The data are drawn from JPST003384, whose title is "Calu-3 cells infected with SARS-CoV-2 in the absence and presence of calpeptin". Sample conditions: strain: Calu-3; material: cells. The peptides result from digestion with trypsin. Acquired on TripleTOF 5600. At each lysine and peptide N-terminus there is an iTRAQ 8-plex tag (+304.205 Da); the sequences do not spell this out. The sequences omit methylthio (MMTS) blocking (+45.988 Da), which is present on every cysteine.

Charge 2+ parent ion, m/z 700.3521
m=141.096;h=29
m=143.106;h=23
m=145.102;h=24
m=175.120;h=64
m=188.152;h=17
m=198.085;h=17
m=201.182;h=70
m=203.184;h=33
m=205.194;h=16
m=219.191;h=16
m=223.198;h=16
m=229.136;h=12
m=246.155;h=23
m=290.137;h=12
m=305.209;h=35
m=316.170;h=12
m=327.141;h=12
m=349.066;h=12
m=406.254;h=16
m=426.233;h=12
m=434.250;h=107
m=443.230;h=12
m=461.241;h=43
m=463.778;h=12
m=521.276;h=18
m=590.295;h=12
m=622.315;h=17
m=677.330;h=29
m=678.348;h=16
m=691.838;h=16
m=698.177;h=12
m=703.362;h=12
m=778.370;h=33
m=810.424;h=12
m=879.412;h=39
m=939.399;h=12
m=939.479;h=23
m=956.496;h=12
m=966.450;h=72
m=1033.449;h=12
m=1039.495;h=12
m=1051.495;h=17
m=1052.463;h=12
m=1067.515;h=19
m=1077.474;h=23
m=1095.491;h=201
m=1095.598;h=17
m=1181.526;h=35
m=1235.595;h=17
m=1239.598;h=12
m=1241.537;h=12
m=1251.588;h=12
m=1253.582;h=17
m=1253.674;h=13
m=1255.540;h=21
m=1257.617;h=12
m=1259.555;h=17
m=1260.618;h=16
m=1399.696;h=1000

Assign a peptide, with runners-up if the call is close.
1. ESTTSEQSAR (0.99)

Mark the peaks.
mz,ion
175.120,y1 +R
246.155,y2 +A
461.241,y4 +QS
590.295,y5 +E
677.330,y6 +S
778.370,y7 +T
879.412,y8 +T
966.450,y9 +S
434.250,b1 +E
810.424,b5
1067.515,b7 +EQ
443.230,y4-H2O
406.254,a1
691.838,precursor-NH3 2+
1399.696,precursor
290.137,int(STT)

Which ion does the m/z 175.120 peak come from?
That peak, m/z 175.120, is y1: the last residue (R), charge 1+.

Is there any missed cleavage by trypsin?
Zero.